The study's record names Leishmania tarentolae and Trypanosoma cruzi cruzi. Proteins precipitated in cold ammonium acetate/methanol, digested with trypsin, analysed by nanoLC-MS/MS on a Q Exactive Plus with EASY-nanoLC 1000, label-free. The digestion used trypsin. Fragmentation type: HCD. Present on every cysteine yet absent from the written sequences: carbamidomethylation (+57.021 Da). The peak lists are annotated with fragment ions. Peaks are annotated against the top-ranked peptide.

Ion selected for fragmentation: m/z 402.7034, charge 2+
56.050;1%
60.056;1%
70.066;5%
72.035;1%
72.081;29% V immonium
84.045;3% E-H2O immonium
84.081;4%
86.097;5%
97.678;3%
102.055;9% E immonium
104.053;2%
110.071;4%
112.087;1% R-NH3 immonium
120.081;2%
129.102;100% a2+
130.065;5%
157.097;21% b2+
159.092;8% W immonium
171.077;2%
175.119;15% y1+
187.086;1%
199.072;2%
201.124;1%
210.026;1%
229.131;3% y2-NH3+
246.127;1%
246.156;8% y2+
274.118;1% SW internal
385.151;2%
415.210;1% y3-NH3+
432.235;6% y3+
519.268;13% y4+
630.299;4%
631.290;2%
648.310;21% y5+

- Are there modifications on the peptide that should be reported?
  Negative.

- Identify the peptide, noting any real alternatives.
  GVESWAR
Confidence in the match: secure

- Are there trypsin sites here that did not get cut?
  None present.